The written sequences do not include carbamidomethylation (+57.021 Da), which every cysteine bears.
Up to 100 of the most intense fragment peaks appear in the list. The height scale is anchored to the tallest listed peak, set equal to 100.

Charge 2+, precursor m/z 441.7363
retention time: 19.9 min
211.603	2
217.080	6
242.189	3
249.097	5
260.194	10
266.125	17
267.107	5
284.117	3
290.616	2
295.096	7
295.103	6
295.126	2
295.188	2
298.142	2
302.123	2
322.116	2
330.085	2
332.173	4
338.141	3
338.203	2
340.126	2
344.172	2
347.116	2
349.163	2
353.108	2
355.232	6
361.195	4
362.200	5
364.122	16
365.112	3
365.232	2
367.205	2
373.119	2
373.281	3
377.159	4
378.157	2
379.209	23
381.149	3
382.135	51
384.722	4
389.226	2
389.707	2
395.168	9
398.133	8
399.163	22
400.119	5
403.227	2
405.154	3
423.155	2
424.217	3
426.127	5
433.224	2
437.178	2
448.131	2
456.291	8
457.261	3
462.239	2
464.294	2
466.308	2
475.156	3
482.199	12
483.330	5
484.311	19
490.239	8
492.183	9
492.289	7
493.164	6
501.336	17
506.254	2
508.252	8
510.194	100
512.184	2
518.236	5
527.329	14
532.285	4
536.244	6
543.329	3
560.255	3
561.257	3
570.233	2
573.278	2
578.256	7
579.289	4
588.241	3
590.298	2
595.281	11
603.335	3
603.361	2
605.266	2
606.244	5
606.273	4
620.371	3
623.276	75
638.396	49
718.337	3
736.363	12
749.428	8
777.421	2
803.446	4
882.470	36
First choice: DEHQLIK
Estimated confidence: firm
Lower-ranked matches: none found
Molecular formula: C38H63N11O13
Calculated mass: 881.4607 Da
Organism: Caulobacter vibrioides
Peaks accounted for: 217.080 -> a2; 249.097 -> internal EH-H2O; 260.194 -> y2; 266.125 -> internal HQ; 267.107 -> internal EH; 355.232 -> internal QLI; 364.122 -> b3-H2O; 373.281 -> y3; 377.159 -> internal EHQ-H2O; 379.209 -> internal HQL; 382.135 -> b3; 395.168 -> internal EHQ; 433.224 -> parent-NH3++; 482.199 -> a4; 483.330 -> y4-H2O; 484.311 -> y4-NH3; 492.183 -> b4-H2O; 492.289 -> internal HQLI; 493.164 -> b4-NH3; 501.336 -> y4; 508.252 -> internal EHQL; 510.194 -> b4; 595.281 -> a5; 605.266 -> b5-H2O; 606.244 -> b5-NH3; 623.276 -> b5; 638.396 -> y5; 736.363 -> b6; 749.428 -> y6-H2O; 882.470 -> parent

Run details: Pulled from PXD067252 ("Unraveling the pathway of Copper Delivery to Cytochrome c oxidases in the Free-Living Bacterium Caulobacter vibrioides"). Species: Caulobacter vibrioides NA1000. Recorded for this sample: strain: NA1000; material: whole cells. Proteins were digested with trypsin. Note that the instrument was timsTOF Pro.